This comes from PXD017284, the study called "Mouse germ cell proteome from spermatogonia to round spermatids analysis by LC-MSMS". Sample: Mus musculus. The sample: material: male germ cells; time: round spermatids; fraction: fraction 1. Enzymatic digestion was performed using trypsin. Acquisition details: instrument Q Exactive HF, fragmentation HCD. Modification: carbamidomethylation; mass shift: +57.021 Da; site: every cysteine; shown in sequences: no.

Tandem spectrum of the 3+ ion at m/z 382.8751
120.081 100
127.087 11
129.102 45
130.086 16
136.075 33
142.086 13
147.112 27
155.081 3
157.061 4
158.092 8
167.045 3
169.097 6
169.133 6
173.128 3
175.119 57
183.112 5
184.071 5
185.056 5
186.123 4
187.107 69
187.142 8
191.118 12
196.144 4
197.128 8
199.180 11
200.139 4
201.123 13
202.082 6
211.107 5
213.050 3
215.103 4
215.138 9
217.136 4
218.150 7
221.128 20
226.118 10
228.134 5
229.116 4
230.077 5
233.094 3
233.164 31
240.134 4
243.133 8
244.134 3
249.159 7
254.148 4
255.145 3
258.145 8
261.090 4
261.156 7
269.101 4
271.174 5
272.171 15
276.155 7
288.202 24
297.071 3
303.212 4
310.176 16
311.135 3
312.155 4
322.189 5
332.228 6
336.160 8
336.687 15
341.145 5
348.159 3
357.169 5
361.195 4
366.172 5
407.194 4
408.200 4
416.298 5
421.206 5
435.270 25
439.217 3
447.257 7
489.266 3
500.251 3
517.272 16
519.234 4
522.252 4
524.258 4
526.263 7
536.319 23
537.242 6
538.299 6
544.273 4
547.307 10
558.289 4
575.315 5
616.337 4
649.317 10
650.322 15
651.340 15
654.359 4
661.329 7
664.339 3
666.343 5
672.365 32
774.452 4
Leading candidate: DVFIPQDGKK
Confidence: 0.99
Modified residues: none
Theoretical neutral mass: 1145.6081 Da
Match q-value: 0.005
Taxon: Mus musculus
Order not fixed by the main ion series: D1-V2, F3-I4, G8-K9
Fragment assignments:
120.081 immonium F
129.102 y1-H2O
130.086 y1-NH3
147.112 y1
187.107 a2
215.103 b2
332.228 y3
336.687 y6^2
341.145 internal PQD
447.257 y4
526.263 internal PQDGK
558.289 y5-NH3
575.315 y5
654.359 y6-H2O
672.365 y6